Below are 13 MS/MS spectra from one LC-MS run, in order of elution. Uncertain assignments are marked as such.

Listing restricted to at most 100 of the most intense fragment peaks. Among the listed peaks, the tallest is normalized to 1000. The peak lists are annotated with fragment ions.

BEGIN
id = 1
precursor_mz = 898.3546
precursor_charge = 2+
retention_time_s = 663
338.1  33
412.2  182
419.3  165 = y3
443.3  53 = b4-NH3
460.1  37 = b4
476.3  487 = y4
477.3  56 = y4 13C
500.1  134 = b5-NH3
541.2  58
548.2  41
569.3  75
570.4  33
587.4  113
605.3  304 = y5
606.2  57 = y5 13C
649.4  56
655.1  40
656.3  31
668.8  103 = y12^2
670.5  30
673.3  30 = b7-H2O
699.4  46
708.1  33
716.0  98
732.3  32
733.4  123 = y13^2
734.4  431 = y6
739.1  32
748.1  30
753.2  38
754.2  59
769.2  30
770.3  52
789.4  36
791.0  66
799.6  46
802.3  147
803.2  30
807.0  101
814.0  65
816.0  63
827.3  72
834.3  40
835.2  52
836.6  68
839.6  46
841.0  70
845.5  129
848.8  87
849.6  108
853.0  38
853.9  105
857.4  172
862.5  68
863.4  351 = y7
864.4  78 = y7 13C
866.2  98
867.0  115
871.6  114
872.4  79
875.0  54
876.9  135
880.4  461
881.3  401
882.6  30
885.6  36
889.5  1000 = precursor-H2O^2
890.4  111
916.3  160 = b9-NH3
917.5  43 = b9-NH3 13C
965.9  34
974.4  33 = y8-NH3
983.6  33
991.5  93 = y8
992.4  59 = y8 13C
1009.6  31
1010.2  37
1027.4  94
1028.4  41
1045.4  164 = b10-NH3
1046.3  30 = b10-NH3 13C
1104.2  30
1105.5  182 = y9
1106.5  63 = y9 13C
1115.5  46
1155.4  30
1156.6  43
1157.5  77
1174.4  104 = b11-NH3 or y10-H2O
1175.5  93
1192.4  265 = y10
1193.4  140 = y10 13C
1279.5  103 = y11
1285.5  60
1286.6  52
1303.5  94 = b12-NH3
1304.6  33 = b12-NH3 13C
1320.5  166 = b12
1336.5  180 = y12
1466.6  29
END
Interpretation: QSDEGSSNQEEEGPRM[+15.9949]
How sure: 0.99
Precursor error: -0.9 ppm
Bonds covered: 11 of 15
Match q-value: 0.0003
Order not fixed by the main ion series: Q1-D3, P14-M16

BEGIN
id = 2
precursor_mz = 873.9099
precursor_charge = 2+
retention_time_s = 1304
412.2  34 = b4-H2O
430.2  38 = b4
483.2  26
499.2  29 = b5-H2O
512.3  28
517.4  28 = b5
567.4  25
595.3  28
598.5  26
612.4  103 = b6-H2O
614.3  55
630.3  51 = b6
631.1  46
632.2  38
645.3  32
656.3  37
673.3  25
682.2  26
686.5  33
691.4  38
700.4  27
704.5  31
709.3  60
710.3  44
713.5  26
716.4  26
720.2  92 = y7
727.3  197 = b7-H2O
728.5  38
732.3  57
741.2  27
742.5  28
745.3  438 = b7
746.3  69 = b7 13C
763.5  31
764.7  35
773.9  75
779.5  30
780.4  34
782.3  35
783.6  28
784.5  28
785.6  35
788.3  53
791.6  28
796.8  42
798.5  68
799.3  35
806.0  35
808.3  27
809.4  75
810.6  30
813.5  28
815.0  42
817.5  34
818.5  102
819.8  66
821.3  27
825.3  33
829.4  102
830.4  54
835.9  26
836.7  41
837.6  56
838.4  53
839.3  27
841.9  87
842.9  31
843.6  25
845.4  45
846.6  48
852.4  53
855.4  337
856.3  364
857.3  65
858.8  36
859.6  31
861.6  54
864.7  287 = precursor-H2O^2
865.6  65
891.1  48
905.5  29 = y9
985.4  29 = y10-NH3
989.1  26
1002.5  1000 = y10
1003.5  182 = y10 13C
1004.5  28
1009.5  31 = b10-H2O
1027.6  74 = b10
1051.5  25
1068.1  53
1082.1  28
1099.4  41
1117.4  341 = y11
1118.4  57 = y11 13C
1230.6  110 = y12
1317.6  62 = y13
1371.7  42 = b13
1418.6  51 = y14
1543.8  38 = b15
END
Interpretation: LSQTSLDPGQSQEGDGK
How sure: 0.99
Precursor error: -0.9 ppm
Bonds covered: 9 of 16
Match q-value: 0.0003
Order not fixed by the main ion series: L1-Q3, G9-Q10, S11-E13, G14-D15, G16-K17

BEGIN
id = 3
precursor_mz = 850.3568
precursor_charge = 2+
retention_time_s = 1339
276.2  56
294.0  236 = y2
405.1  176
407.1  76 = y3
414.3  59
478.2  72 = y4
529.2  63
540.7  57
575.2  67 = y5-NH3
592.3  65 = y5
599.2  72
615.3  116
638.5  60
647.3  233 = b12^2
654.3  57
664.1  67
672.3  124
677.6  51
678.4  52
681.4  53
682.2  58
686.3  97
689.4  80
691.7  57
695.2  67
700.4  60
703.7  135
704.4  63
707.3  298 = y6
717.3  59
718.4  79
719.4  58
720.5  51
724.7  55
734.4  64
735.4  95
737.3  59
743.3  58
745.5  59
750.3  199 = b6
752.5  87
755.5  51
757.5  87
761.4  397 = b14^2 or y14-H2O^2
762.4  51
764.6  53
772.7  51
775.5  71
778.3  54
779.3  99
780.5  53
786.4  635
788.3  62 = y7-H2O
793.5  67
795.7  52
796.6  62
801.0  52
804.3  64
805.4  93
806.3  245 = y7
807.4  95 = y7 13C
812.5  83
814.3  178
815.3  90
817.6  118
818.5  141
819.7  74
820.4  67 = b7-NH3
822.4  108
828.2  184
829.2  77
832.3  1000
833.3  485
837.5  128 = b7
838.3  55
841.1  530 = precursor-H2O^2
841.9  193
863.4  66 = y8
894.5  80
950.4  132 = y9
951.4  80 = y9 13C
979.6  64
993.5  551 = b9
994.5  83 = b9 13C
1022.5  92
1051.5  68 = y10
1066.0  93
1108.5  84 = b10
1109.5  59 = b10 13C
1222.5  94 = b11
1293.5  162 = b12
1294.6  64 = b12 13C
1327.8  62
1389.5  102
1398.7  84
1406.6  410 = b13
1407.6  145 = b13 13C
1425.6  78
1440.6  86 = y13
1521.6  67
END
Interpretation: C[+57.0215]VTKC[+57.0215]TSGVDNAIDC[+57.0215]
How sure: 0.99
Precursor error: -1.2 ppm
Bonds covered: 10 of 14
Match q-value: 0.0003
Order not fixed by the main ion series: C1-V2, T3-C5, D14-C15

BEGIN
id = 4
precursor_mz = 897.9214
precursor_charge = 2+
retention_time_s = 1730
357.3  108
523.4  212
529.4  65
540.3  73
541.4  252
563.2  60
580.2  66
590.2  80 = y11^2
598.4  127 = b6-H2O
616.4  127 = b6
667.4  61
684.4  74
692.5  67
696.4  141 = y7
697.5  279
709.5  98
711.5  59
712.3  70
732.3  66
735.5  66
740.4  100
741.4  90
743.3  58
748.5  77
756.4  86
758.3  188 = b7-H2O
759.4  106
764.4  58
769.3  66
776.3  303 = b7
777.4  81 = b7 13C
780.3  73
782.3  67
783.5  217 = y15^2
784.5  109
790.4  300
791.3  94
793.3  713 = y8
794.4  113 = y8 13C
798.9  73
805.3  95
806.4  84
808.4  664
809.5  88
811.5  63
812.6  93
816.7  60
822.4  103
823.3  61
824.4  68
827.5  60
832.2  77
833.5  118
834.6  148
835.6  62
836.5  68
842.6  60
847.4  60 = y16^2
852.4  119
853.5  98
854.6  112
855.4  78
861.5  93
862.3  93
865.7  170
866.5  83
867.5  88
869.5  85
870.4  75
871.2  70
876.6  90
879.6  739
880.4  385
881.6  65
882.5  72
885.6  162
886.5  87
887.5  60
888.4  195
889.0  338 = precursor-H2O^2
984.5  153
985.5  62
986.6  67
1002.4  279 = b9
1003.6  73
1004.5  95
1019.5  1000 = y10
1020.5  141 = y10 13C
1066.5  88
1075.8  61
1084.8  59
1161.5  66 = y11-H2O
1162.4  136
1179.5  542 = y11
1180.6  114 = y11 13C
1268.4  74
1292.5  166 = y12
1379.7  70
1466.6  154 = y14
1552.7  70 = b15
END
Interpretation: TQVSSLC[+57.0215]PEPPEAGVSH
How sure: 0.99
Precursor error: +1.6 ppm
Bonds covered: 9 of 16
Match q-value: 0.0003
Order not fixed by the main ion series: P8-E9, P11-V15, S16-H17

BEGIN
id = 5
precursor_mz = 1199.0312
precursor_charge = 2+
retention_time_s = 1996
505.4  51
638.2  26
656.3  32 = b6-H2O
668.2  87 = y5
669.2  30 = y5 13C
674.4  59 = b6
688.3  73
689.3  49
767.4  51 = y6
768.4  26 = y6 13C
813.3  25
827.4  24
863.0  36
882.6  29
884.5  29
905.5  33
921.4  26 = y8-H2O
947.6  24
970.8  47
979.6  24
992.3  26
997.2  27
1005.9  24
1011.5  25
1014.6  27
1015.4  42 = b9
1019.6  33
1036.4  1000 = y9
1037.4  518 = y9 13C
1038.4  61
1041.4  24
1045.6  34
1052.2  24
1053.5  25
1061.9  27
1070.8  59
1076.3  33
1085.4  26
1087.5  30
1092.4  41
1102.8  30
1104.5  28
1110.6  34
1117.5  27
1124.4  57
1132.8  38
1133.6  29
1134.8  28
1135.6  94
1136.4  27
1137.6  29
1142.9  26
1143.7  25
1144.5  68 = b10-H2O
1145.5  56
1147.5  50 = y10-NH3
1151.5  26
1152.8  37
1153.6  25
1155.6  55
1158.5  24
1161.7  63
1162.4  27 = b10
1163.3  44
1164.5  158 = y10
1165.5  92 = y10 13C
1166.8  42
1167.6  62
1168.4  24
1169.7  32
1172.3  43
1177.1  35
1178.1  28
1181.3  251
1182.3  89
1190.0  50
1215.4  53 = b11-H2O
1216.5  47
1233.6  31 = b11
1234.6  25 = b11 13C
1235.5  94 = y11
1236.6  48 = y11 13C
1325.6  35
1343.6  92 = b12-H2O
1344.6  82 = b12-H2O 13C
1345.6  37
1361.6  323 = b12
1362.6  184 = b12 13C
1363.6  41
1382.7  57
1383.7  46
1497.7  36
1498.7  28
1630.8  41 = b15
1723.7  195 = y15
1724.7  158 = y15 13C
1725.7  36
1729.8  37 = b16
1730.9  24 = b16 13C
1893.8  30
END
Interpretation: EQISSEPEDFAQPGDVYSQRD
How sure: 0.99
Precursor error: +3.1 ppm
Bonds covered: 7 of 20
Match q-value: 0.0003
Order not fixed by the main ion series: E1-E6, P7-D9, P13-D15, Y17-D21

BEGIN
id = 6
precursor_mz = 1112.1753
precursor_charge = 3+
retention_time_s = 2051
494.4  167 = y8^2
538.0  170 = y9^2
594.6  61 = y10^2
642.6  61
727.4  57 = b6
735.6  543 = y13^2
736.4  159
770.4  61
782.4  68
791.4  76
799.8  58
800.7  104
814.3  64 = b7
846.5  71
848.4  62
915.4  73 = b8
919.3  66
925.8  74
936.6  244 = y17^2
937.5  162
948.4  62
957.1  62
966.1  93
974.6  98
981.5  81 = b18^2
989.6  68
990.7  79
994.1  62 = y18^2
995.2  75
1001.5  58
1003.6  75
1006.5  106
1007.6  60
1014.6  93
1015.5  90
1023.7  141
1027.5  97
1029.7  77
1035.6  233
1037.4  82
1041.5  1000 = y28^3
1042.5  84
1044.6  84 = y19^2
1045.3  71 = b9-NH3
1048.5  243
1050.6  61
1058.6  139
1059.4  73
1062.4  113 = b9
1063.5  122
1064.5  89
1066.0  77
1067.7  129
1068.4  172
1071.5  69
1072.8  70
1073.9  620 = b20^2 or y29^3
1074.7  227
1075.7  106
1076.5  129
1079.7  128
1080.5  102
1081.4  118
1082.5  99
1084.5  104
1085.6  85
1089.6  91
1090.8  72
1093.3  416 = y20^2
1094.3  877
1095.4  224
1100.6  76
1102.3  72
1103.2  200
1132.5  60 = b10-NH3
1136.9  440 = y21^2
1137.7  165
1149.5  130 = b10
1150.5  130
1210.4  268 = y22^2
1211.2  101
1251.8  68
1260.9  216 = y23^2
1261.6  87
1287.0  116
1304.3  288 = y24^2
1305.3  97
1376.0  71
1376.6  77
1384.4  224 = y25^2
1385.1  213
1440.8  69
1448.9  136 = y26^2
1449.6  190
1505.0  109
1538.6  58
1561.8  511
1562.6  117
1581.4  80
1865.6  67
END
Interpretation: DPPQEC[+57.0215]STFSPTDSGEEPGQLSPGVQFQRR with an M+1 precursor
How sure: 0.85
Bonds covered: 16 of 29
Order not fixed by the main ion series: D1-P2, P3-Q4, S14-E17, G19-Q20, P23-R30

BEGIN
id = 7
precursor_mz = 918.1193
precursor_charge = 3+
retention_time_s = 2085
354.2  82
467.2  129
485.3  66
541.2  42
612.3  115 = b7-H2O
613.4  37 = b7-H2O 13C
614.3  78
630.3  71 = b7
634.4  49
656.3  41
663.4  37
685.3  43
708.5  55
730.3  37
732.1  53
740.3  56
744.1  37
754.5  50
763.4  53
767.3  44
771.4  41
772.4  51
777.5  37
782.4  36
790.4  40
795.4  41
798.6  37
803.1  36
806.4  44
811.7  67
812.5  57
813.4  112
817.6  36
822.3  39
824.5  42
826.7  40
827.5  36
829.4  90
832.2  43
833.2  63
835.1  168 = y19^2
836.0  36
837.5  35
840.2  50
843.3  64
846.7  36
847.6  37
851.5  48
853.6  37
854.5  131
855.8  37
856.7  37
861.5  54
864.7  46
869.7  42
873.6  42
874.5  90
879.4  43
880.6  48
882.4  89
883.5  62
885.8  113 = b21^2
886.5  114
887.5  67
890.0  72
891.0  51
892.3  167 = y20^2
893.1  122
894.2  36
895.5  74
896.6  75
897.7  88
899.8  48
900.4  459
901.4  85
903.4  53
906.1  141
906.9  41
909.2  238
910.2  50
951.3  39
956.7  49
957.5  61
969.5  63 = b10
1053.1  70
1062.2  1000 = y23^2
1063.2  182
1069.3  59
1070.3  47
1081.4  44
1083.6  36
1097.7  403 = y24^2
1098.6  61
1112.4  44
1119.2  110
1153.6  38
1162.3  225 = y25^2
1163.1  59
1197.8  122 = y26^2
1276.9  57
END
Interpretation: AEGTAEAPLEN[+0.9840]GGGGDSGAGALERGVAPIK
How sure: 0.40

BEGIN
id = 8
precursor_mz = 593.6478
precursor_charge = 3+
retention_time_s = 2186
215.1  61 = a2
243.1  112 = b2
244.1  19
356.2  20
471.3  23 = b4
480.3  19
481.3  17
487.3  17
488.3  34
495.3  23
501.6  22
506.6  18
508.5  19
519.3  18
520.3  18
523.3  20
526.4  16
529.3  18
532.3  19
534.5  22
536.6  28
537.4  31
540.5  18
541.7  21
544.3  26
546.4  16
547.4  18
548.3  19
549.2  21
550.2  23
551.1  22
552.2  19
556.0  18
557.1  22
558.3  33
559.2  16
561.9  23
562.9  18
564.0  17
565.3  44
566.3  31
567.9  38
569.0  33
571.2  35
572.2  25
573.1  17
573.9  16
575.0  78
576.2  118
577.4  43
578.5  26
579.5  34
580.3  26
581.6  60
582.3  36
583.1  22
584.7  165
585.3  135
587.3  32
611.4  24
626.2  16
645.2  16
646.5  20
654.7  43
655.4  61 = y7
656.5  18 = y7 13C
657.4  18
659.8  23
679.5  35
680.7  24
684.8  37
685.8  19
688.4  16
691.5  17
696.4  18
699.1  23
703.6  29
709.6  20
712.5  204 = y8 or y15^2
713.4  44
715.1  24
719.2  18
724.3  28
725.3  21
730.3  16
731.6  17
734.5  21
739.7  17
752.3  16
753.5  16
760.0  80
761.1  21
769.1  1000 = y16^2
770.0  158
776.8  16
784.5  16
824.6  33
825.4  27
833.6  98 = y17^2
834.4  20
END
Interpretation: LELDSSGHLDGPGGAILK
How sure: 0.99
Precursor error: +0.3 ppm
Bonds covered: 4 of 17
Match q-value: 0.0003
Order not fixed by the main ion series: L3-D4, S5-G11, P12-K18

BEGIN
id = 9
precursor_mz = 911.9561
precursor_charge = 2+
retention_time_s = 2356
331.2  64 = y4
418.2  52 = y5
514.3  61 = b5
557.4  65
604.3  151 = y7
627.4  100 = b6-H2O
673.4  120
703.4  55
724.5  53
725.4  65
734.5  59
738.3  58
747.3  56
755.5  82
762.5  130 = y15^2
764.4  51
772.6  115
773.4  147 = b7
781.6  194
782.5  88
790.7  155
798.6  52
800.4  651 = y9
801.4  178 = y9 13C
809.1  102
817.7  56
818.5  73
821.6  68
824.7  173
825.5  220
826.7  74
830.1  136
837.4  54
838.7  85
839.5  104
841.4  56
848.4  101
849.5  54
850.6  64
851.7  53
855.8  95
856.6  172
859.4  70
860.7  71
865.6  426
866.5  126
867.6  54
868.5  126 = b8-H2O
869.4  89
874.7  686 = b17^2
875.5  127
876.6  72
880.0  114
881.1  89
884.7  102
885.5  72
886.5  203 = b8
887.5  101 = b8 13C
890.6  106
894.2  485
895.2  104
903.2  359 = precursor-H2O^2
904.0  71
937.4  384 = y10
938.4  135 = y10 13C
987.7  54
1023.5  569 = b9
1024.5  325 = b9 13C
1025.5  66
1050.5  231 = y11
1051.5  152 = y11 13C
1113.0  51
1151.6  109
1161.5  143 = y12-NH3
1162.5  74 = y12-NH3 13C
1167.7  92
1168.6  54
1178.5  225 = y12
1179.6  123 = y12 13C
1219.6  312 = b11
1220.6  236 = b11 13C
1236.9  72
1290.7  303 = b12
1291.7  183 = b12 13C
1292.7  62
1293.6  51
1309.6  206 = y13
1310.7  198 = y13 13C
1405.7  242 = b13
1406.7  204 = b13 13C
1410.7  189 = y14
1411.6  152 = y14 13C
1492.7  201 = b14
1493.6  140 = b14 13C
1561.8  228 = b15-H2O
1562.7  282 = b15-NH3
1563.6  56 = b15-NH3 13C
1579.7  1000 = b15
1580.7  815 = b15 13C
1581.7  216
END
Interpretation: LGELTMQLHPVADSSPAG
How sure: 0.99
Precursor error: +2.5 ppm
Bonds covered: 13 of 17
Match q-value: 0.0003
Order not fixed by the main ion series: L1-E3, P10-V11, P16-A17

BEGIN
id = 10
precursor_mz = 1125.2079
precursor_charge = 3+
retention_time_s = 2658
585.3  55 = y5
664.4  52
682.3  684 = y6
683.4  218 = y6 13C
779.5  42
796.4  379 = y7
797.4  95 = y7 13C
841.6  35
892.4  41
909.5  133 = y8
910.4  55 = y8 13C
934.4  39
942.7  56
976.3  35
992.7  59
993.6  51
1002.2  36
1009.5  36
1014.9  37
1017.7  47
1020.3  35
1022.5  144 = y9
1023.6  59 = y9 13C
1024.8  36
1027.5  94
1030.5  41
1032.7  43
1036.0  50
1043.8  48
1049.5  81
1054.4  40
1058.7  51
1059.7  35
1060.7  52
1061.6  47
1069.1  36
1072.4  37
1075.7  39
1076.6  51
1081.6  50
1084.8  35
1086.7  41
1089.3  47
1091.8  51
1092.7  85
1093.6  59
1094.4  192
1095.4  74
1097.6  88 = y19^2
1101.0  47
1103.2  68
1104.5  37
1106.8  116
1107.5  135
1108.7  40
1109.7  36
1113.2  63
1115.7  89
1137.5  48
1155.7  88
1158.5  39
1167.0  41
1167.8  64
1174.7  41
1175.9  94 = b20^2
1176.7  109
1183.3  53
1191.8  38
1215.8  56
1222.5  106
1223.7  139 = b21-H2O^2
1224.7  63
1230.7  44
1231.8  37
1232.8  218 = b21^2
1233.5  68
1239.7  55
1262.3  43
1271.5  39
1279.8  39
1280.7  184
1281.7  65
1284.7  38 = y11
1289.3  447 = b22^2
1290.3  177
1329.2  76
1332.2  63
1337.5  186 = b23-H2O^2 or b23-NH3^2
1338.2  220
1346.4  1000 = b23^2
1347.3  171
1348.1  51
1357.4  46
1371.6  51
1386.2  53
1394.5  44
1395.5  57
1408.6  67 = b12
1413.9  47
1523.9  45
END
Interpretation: VNLGYLQDEM[+15.9949]NDHQNTLSYVLINPPPDTR with an M+1 precursor
How sure: 0.80

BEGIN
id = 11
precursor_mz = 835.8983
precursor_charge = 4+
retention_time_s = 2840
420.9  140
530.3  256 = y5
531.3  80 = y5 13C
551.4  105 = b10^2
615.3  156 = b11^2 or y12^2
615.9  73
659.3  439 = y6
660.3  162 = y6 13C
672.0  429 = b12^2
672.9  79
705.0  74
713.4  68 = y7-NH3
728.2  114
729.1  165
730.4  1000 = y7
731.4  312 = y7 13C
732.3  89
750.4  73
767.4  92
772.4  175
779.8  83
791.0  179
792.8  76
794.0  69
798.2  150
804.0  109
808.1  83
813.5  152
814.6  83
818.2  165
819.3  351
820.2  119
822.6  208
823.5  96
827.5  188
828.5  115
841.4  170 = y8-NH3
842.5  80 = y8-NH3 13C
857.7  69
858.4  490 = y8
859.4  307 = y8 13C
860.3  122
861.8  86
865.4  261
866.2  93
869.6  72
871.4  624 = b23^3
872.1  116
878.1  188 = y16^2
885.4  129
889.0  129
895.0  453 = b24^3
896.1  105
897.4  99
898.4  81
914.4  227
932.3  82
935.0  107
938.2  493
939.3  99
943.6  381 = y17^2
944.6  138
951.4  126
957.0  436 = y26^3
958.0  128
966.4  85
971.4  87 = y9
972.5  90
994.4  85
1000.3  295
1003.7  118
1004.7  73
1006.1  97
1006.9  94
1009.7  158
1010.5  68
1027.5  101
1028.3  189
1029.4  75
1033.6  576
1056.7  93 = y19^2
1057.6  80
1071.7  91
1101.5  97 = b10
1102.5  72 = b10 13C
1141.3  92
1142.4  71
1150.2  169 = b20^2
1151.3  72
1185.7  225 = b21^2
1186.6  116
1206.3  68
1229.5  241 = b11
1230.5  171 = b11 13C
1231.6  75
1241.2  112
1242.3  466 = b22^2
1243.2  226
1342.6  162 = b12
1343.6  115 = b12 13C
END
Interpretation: C[+39.9949]SLEGASHLYQLLMC[+57.0215]HKTGEALQAESQAPK
How sure: 0.60

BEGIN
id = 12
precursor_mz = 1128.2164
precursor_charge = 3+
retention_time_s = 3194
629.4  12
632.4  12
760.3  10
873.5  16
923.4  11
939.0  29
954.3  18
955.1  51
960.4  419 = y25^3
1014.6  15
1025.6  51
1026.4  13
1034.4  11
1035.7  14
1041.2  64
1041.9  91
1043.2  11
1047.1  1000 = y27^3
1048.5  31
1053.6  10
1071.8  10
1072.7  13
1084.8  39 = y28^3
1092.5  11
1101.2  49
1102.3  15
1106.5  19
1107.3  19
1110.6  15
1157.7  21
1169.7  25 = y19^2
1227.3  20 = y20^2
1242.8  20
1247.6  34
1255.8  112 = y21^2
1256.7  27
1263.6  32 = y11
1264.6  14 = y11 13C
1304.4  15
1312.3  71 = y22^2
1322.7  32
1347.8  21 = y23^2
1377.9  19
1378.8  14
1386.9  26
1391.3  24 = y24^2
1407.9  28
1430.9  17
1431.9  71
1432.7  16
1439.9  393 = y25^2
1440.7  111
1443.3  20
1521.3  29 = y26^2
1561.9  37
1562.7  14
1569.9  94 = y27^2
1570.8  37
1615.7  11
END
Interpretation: MLPYPSALGDQYWEEILLPKN[+0.9840]GENVETM[+15.9949]K
How sure: 0.80
Other possibilities: MLPYPSALGDQYWEEILLPKNGEN[+0.9840]VETM[+15.9949]K (0.05)
The fragments leave the site open.

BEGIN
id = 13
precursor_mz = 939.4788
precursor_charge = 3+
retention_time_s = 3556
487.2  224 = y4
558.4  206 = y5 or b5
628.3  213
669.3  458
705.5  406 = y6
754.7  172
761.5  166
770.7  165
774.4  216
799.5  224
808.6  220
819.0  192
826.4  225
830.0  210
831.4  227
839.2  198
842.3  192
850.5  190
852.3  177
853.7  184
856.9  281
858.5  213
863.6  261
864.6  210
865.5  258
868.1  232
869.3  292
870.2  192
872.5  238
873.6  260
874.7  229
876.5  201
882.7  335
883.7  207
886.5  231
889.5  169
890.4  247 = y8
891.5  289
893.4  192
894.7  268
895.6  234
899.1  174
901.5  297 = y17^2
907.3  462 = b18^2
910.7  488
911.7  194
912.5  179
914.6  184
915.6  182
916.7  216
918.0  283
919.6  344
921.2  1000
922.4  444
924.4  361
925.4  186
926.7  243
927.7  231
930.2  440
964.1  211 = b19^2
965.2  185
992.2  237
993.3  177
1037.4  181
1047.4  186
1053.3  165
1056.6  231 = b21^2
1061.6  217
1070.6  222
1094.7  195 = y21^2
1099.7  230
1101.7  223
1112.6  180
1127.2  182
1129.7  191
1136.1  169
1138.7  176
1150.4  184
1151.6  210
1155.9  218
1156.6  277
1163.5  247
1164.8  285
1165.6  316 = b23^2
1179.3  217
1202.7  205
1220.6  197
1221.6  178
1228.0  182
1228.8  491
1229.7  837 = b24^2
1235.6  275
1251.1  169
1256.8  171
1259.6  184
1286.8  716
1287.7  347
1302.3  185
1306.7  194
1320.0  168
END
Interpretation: Q[+0.9840]FHGSASSLVEAVLISEGLGQFAQDPK
How sure: 0.45
Other possibilities: QFHGSASSLVEAVLISEGLGQFAQDPK with an M+1 precursor (0.35); QFHGSASSLVEAVLISEGLGQ[+0.9840]FAQDPK (0.10)

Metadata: Experimental condition: run type: standard; material: synthetic tryptic peptide pool. These are CID spectra acquired on Orbitrap Fusion ETD. Fragments were measured at unit resolution, so match them within 0.5 m/z. The peptides are synthetic standards.